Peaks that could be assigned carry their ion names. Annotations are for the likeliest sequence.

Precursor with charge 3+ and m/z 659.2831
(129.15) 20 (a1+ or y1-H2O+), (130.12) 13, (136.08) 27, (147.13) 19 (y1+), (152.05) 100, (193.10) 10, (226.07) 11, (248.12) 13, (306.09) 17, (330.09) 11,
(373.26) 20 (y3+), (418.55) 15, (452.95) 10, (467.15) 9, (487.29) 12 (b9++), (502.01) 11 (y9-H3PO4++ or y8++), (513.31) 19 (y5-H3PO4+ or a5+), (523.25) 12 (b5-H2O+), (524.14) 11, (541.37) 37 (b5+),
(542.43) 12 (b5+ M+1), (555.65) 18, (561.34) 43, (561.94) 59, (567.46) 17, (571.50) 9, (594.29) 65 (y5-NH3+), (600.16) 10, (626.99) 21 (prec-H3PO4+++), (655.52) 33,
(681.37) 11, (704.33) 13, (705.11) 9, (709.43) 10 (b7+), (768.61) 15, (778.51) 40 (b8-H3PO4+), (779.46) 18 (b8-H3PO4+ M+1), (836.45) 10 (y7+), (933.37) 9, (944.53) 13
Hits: {"RLPSSPAS(+79.97)PS(+79.97)PKGT(+79.97)PEK": 0.98}
PTMs: phosphorylation on S8, phosphorylation on S10 and phosphorylation on T14; Calculated mass: 1974.8254 Da; Matched intensity: 39%; Species: Mus musculus; Measured neutral mass: 1974.827 Da; Residues whose order the peaks leave open: R1-S5, P6-A7, S8-P9, P11-T14, P15-E16

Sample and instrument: The sample under study is from Mus musculus. Mass spectrometer used: Orbitrap Fusion Lumos. Fragment m/z values are accurate only to about 0.5.